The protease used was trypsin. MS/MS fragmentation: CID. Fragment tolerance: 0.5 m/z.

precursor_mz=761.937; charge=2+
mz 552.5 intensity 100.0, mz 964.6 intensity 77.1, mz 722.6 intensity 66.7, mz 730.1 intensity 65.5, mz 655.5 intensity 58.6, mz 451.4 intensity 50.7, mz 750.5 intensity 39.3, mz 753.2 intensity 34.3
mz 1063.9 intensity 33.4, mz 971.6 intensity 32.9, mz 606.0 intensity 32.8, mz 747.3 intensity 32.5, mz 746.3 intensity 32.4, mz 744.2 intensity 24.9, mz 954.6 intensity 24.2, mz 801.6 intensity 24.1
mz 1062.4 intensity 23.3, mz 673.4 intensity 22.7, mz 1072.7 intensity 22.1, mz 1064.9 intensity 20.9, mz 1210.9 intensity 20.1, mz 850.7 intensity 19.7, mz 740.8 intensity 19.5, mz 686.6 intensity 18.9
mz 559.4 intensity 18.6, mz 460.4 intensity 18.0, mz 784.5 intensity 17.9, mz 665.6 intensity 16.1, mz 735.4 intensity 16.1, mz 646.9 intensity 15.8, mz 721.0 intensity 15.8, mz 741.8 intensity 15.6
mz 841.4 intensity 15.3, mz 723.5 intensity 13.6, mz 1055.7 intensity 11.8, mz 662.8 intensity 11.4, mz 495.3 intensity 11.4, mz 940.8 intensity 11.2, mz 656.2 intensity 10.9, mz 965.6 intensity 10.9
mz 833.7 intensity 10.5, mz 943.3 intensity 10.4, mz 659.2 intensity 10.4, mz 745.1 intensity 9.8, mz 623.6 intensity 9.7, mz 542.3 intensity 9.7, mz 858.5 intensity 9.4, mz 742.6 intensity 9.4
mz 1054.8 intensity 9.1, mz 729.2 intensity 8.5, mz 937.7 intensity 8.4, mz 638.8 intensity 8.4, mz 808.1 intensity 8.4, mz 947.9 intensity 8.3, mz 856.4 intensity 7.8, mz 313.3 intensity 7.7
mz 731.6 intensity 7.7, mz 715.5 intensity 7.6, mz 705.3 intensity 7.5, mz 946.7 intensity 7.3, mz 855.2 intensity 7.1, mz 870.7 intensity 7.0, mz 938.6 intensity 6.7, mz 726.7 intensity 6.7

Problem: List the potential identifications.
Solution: NVVM[Oxidation]VNQGLTK[TMTpro]
ID confidence: 99%

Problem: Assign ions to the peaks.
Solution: b_3 = 313.3; y_1 = 451.4; b_4 = 460.4; b_5-NH3 = 542.3; y_2 = 552.5; b_5 = 559.4; y_8++ = 606.0; y_9++ or b_6-H2O = 655.5; y_3 = 665.6; b_6 = 673.4; y_10++ = 705.3; y_4 = 722.6; y_4 M+1 = 723.5; p-H2O++ = 753.2; b_7-NH3 = 784.5; b_7 = 801.6; b_8-NH3 = 841.4; y_5 = 850.7; b_8 = 858.5; y_6-H2O = 946.7; b_9-NH3 = 954.6; y_6 = 964.6; y_6 M+1 = 965.6; b_9 = 971.6; b_10-NH3 = 1055.7; y_7 = 1063.9; y_7 M+1 = 1064.9; b_10 = 1072.7; y_8 = 1210.9

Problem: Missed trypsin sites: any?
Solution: Missed cleavages: none.

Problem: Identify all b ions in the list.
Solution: b3, b4, b5, b6, b7, b8, b9 and b10.

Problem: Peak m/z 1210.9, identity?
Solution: The signal at m/z 1210.9 is annotated y_8: the last 8 residues (MVNQGLTK), charge 1+.

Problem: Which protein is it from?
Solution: G2/mitotic-specific cyclin-B1 (CCNB1, P14635), residues 386 to 396.